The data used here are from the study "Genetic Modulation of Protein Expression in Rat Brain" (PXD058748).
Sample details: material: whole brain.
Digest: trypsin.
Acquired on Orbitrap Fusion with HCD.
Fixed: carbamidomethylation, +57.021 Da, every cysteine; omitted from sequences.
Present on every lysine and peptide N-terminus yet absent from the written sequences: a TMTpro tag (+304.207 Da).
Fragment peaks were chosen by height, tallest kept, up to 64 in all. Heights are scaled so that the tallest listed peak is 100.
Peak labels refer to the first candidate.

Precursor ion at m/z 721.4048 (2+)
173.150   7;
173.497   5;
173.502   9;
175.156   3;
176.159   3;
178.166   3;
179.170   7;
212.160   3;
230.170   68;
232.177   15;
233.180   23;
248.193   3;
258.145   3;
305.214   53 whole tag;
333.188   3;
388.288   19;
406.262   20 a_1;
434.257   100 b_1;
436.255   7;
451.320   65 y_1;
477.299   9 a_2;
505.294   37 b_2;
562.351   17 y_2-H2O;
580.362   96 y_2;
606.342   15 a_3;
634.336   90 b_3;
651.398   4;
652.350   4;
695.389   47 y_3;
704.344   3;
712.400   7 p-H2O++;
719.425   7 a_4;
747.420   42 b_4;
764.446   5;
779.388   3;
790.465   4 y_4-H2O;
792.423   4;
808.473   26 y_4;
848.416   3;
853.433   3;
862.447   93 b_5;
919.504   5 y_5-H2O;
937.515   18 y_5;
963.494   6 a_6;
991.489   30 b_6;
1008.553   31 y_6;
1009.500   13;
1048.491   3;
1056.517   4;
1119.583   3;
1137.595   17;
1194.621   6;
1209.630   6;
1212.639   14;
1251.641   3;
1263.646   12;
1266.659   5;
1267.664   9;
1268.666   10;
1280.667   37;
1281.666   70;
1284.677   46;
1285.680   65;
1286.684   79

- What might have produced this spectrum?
  EAELDEK - 0.99

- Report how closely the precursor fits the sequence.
  theoretical_mz=721.4051; error=-0.5 ppm.

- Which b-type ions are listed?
  b1, b2, b3, b4, b5 and b6.